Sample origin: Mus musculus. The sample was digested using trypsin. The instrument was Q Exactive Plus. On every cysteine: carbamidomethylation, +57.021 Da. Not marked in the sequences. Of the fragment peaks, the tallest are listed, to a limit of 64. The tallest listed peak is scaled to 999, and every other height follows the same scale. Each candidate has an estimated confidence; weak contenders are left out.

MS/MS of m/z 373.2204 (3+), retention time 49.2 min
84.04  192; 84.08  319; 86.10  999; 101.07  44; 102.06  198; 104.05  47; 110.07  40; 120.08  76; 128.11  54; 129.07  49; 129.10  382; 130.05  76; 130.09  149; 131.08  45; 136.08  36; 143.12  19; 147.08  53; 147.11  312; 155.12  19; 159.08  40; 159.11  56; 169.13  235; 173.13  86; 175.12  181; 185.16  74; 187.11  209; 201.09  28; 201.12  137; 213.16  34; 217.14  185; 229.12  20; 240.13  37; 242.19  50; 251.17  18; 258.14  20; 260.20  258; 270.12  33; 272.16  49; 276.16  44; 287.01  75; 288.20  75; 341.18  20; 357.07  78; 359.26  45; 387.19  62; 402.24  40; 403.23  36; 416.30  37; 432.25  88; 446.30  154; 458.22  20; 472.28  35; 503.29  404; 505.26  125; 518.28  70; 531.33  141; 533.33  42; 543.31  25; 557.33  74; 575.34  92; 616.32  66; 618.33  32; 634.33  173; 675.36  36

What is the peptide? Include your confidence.
1. LKETAESVLK [99%]

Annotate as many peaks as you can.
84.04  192 imm E-H2O; 84.08  319 imm K-NH3; 86.10  999 imm L/I; 101.07  44 unassigned; 102.06  198 imm E; 104.05  47 unassigned; 110.07  40 unassigned; 120.08  76 unassigned; 128.11  54 unassigned; 129.07  49 unassigned; 129.10  382 y1-H2O; 130.05  76 unassigned; 130.09  149 y1-NH3; 131.08  45 unassigned; 136.08  36 unassigned; 143.12  19 unassigned; 147.08  53 unassigned; 147.11  312 y1; 155.12  19 unassigned; 159.08  40 unassigned; 159.11  56 unassigned; 169.13  235 unassigned; 173.13  86 unassigned; 175.12  181 unassigned; 185.16  74 unassigned; 187.11  209 unassigned; 201.09  28 unassigned; 201.12  137 unassigned; 213.16  34 unassigned; 217.14  185 unassigned; 229.12  20 unassigned; 240.13  37 unassigned; 242.19  50 b2; 251.17  18 unassigned; 258.14  20 unassigned; 260.20  258 y2; 270.12  33 unassigned; 272.16  49 b5^2; 276.16  44 unassigned; 287.01  75 unassigned; 288.20  75 unassigned; 341.18  20 unassigned; 357.07  78 unassigned; 359.26  45 y3; 387.19  62 internal AESV; 402.24  40 unassigned; 403.23  36 unassigned; 416.30  37 unassigned; 432.25  88 unassigned; 446.30  154 y4; 458.22  20 unassigned; 472.28  35 b4; 503.29  404 unassigned; 505.26  125 unassigned; 518.28  70 unassigned; 531.33  141 unassigned; 533.33  42 unassigned; 543.31  25 b5; 557.33  74 y5-H2O; 575.34  92 y5; 616.32  66 unassigned; 618.33  32 unassigned; 634.33  173 unassigned; 675.36  36 unassigned

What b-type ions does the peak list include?
b2, b4 and b5.

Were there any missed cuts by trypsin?
1 found, after K2.

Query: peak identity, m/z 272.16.
m/z 272.16: b5^2, the first 5 residues (LKETA), charge 2+.